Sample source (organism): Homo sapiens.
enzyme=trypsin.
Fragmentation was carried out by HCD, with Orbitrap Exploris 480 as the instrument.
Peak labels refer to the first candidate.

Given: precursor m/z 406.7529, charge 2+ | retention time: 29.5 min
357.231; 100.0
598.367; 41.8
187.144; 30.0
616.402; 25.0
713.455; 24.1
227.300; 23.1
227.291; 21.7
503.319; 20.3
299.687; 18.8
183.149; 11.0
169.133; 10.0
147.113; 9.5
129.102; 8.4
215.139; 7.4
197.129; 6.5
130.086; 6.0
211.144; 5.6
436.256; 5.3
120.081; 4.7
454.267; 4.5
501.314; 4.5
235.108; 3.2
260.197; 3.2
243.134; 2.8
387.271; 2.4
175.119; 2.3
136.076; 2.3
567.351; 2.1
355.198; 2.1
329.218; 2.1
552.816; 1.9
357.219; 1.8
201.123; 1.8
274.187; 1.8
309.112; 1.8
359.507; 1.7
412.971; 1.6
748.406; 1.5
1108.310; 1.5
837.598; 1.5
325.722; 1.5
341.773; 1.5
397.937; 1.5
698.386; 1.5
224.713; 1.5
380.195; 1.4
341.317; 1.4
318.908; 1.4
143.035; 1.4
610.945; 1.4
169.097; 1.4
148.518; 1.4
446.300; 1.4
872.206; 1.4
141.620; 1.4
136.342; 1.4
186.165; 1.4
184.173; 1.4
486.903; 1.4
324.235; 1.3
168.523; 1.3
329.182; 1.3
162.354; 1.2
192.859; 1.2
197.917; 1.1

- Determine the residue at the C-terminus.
  It is arginine (R).

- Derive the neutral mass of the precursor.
  811.491 Da, the result of (m/z minus 1.00728) times 2.

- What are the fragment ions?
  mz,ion
175.119,y1
274.187,y2
387.271,y3
501.314,y4
598.367,y5
299.687,y5^2
215.139,b2
197.129,b2-H2O
187.144,a2

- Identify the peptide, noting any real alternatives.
  * TLPNLVR - 98%
Probable second peptide in the scan: VPLGSVIK, charge 2, m/z 406.77; its peaks: y1 147.113, y2 260.197, y4 446.300, b5 454.267, y5 503.319, y6 616.402, y7 713.455